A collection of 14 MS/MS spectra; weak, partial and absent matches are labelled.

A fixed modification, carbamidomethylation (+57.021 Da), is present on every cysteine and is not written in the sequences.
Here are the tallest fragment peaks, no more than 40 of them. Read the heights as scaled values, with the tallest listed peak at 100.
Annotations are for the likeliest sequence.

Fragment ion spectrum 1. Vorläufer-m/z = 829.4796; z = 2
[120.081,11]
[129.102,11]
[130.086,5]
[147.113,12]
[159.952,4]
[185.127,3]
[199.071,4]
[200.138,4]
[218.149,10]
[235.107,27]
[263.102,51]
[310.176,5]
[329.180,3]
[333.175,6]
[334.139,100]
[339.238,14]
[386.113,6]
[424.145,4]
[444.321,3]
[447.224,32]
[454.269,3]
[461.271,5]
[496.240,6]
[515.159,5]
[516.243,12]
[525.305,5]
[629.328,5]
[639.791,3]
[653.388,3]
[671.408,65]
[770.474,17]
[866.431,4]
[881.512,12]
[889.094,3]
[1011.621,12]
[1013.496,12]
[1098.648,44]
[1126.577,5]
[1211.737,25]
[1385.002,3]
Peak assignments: y1 147.113, y2 218.149, y3 333.175, y4 461.271, y6 671.408, y7 770.474, y9 1011.621, y10 1098.648, y11 1211.737, b2 263.102, b3 334.139, b4 447.224, y1-H2O 129.102, y1-NH3 130.086, y2-H2O 200.138, y8-NH3 881.512, b6-H2O 629.328, a2 235.107, internal AL 185.127, internal SLQ 329.180, internal PLK 339.238, internal PLKD 454.269, internal PLKDA 525.305, imm(F) 120.081
Best hit: DFALLSLQVPLKDAK (99%)
Precursor error: -0.2 ppm
Bond coverage: 11 of 14

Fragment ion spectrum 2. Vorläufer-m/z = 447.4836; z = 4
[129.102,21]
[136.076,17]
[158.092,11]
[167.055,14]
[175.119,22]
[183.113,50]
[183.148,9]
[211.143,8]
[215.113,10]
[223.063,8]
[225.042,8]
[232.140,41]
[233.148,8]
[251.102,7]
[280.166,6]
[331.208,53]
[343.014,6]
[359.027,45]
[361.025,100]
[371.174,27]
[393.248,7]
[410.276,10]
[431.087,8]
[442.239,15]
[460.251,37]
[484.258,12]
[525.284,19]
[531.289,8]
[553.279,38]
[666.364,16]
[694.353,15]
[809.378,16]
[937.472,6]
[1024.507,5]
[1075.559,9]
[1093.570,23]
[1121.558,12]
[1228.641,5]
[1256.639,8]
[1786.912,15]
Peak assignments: y1 175.119, y3 331.208, b5 460.251, y1-NH3 158.092, y7-NH3 666.364, y10-NH3 937.472, b5-H2O 442.239, p 1786.912
Best hit: AGLAFTNSASSPPSAPGVR (60%)

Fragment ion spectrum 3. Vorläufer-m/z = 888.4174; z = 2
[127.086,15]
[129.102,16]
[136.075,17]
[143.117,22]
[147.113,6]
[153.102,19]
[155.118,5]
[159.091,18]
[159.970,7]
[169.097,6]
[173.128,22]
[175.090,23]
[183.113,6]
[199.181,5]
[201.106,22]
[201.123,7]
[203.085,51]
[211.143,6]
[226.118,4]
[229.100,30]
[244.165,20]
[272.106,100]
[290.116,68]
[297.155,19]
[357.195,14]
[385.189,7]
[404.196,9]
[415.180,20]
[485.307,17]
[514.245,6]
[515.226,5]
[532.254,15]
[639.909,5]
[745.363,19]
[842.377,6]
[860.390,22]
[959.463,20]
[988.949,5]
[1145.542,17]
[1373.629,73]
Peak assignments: y1 147.113, y2 244.165, y3 404.196, y4 532.254, y6 745.363, y7 860.390, y8 959.463, y9 1145.542, y11 1373.629, b2 203.085, b3 290.116, y1-H2O 129.102, y4-H2O 514.245, y4-NH3 515.226, y7-H2O 842.377, b3-H2O 272.106, b4-H2O 385.189, a2 175.090, internal SI-CO 173.128, internal SI-H2O 183.113, internal PM-CO 201.106, internal SI 201.123, internal IP 211.143, internal PM 229.100, internal PMW 415.180, imm(W) 159.091
Best hit: AMSIPMWVDNVQCPK (99%)
Precursor error: -0.1 ppm
Bond coverage: 11 of 14

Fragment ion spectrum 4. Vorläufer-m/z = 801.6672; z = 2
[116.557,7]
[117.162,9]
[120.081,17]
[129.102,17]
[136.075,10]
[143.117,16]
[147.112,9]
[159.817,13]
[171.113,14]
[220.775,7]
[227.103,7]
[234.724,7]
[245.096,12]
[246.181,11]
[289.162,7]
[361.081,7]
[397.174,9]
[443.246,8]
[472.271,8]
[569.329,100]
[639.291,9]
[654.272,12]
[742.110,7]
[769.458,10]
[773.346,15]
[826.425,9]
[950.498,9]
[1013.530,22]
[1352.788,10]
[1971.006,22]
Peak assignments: none
Best hit: none found

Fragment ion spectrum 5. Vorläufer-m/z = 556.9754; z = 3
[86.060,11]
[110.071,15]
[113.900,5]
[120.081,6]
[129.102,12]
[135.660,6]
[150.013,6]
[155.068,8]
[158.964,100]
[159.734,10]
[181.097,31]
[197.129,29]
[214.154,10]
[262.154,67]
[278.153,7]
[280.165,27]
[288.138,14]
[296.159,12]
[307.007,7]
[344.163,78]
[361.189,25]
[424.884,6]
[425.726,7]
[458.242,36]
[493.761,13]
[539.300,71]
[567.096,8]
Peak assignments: none
Best hit: unidentified

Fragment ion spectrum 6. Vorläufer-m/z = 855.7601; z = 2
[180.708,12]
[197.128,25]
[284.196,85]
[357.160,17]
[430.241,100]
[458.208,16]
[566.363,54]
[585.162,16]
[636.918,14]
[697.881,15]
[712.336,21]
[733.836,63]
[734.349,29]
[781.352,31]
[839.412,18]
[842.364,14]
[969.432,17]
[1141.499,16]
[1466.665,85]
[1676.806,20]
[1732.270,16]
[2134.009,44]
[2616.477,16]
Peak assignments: none
Best hit: none found

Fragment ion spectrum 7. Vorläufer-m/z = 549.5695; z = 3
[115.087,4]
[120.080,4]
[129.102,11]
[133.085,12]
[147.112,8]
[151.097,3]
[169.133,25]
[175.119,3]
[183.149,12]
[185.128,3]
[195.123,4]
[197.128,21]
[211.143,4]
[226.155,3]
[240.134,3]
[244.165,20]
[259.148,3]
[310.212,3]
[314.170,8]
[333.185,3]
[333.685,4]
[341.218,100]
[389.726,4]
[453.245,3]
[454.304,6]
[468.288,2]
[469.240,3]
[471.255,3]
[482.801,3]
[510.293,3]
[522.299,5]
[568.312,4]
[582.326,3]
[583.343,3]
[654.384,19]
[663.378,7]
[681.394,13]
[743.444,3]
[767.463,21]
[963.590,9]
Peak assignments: none
Best hit: unknown

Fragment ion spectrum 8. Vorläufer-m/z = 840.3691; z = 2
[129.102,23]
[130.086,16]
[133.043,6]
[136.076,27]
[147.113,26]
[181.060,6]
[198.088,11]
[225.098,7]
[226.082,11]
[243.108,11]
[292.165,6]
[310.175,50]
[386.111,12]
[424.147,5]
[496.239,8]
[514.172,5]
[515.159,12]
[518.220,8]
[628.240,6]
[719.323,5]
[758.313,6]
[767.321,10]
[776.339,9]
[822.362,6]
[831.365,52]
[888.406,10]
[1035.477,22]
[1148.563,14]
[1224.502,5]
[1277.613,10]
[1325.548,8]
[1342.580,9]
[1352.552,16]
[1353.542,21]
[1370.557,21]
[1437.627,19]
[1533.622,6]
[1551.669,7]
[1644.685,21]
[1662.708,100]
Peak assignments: y1 147.113, y2 310.175, b11 1370.557, b12 1533.622, b12^2 767.321, y1-H2O 129.102, y1-NH3 130.086, y2-H2O 292.165, b10-NH3 1224.502, b11-H2O 1352.552, b11-NH3 1353.542, b12-H2O^2 758.313, p-H2O^2 831.365, imm(Y) 136.076
Best hit: KESMFSWDETEYK (35%)

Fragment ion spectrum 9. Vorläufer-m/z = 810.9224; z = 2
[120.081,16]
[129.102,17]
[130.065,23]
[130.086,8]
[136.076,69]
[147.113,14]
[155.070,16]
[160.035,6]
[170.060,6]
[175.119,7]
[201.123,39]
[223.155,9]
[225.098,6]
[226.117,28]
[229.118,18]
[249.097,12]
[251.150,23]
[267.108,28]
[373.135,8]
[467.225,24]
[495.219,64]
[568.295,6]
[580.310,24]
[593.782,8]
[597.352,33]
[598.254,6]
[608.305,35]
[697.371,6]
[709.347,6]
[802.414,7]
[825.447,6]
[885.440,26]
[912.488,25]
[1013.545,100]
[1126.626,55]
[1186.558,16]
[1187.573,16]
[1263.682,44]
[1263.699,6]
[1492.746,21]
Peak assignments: y1 147.113, y4 597.352, y6 825.447, y7 912.488, y8 1013.545, y9 1126.626, y10 1263.682, b2 229.118, b4 495.219, b5 608.305, b6 709.347, y1-H2O 129.102, y1-NH3 130.086, a2 201.123, a4 467.225, a5 580.310, p-NH3^2 802.414, internal HL-CO 223.155, internal EH-H2O 249.097, internal HL 251.150, internal EH 267.108, imm(F) 120.081
Best hit: DIEHLTSLDFFRK (99%)
Precursor error: -0.3 ppm
Bond coverage: 8 of 12

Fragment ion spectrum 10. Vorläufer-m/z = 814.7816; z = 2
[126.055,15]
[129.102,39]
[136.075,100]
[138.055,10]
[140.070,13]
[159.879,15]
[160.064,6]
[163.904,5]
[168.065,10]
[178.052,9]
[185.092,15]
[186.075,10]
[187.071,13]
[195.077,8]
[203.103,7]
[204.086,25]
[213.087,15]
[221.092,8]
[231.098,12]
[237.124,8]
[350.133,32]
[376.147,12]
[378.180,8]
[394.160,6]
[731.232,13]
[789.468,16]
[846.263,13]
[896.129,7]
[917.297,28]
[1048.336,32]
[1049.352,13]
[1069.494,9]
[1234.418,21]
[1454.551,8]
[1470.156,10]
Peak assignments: none
Best hit: unknown

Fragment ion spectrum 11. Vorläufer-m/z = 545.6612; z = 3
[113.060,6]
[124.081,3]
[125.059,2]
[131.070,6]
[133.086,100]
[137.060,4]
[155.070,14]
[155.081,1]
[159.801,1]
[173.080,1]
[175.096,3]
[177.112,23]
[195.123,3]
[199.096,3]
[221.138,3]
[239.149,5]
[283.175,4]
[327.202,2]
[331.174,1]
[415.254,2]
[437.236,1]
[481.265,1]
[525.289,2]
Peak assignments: none
Best hit: no confident match

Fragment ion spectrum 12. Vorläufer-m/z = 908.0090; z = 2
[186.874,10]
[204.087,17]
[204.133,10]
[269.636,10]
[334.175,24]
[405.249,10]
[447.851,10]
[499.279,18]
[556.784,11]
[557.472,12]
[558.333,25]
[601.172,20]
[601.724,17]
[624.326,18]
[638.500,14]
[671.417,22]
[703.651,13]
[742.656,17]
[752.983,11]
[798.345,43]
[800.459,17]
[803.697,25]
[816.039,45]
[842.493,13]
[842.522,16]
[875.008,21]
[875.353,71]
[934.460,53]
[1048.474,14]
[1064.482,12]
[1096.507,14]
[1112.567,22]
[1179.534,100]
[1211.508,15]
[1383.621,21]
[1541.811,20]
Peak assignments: none
Best hit: none found

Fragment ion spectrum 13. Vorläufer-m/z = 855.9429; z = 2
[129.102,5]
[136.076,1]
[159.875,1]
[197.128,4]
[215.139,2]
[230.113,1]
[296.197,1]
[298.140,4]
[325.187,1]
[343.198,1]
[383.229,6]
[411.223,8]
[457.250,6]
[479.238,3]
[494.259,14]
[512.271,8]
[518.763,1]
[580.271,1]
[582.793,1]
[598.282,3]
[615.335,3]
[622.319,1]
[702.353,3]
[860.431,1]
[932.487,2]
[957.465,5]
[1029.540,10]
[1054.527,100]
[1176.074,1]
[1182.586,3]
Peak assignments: none
Best hit: none found

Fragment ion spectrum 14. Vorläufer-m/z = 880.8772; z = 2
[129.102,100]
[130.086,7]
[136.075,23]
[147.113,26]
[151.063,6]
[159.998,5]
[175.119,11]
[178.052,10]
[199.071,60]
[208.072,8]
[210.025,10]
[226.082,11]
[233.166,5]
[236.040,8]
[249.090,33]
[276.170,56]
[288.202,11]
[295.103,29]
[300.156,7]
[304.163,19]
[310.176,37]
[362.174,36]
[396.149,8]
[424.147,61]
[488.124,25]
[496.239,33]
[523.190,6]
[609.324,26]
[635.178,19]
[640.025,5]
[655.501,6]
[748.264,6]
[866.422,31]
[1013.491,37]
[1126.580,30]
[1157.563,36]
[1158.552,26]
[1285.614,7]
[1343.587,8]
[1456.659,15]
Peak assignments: none
Best hit: no peptide assigned

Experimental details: Sample from Homo sapiens. Label-free proteomics of cerebrospinal fluid from children with bacterial meningitis, viral meningitis and non-infected hospital controls. The aim is to find proteins that distinguish bacterial meningitis from the other groups as diagnostic biomarkers. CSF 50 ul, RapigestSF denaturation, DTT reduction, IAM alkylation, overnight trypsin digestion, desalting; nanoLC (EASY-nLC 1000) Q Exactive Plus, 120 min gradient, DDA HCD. The peptides result from digestion with trypsin. Fragments with a clear isotope pattern were recalculated as singly charged ions.